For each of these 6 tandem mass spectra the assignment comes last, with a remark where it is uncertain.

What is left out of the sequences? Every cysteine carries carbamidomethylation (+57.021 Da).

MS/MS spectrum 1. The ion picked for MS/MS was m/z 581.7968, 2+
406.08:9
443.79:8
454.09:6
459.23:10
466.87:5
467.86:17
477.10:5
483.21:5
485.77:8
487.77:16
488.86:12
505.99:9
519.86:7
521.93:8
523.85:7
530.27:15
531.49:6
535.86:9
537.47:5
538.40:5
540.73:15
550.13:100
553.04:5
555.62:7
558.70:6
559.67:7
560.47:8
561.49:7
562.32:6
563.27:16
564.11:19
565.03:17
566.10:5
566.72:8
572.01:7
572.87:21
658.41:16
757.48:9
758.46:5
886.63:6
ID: M(+15.99)EEVKAANVR
Probability: 0.99
Chemical formula: C47H83N15O17S
Backbone bonds with an ion: 5 of 9
Source protein: Poly [ADP-ribose] polymerase (Parp1, Q921K2)
Annotation: p-H2O++ = 572.87, y6 = 658.41, y5 = 530.27, y4 = 459.23, y7 = 757.48, b3 = 406.08, y8++ = 443.79, y8 = 886.63, y7 M+1 = 758.46, a4 = 477.10

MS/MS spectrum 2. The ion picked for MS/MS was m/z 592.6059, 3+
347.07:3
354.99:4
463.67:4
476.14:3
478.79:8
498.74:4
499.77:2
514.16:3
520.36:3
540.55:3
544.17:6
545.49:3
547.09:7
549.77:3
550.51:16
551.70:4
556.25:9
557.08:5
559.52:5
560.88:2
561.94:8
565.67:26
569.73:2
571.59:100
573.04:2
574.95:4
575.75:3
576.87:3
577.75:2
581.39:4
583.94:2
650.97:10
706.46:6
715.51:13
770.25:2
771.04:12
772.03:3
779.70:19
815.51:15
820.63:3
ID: M(+15.99)AQENPKM(+15.99)HNSEISK
Probability: 0.95
Chemical formula: C71H118N22O27S2
Backbone bonds with an ion: 2 of 14
Annotation: y13++ = 779.70, b9++ = 550.51, b14++ or b7 = 815.51, y12++ or b12++ = 715.51, y11++ or b11++ = 650.97

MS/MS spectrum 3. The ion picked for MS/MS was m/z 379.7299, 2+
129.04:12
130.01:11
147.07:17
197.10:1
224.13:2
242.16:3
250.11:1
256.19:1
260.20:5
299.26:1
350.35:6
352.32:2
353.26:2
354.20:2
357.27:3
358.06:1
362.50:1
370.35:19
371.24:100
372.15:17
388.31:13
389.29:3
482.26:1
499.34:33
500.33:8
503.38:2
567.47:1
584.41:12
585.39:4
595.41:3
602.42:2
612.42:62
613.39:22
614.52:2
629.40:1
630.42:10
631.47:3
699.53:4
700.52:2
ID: GALKQNK
Probability: 0.80
Alternatives: VRGADLK (0.10)
Annotation for the first candidate: b6 = 612.42, b4 = 370.35, y1 = 147.07, a6 = 584.41, b2 = 129.04, y5 = 630.42, y5 M+1 = 631.47, b6-NH3 = 595.41, b3 = 242.16, b3-H2O = 224.13

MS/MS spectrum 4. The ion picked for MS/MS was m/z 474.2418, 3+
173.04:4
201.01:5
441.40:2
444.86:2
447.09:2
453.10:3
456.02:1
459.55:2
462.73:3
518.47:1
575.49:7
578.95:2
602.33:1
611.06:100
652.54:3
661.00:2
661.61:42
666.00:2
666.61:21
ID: VTANQEQIDKM(+15.99)K
Probability: 0.90
Chemical formula: C58H101N17O22S
Backbone bonds with an ion: 3 of 11
Source protein: X-ray repair cross-complementing protein 6 (Xrcc6, P23475)
Annotation: y10++ = 611.06, y11++ = 661.61, y9++ = 575.49, b2 = 201.01, a2 = 173.04, y11-H2O++ = 652.54

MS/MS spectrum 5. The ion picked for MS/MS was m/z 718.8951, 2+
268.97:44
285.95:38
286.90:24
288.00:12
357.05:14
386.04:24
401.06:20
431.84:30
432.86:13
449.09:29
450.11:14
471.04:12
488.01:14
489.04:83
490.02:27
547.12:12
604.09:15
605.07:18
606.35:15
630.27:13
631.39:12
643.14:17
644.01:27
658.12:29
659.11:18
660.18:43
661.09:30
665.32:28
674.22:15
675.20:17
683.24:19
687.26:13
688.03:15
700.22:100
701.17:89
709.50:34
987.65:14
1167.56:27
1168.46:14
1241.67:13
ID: no peptide assigned

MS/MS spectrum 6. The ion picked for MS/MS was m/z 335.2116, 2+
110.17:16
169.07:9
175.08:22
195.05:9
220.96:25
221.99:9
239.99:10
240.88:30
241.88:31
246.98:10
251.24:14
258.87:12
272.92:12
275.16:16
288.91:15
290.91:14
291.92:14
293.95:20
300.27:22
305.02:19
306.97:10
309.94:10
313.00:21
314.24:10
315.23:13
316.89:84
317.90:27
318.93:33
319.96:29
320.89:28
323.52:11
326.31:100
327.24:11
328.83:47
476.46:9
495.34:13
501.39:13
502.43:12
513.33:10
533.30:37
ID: unidentified

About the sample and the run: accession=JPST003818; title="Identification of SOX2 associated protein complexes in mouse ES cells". The sample was taken from Mus musculus. The study aimed to identify proteins associated with the transcription factor SOX2 in mouse embryonic stem cells. Flag-HA-tagged SOX2 was purified by tandem affinity purification from stably expressing E14 cells. Gel bands enriched in the SOX2 purification were excised and analysed by LC-MS/MS. Digestion: trypsin. The instrument was LTQ Orbitrap Velos Pro. MS2 resolution: low (0.5 m/z tolerance).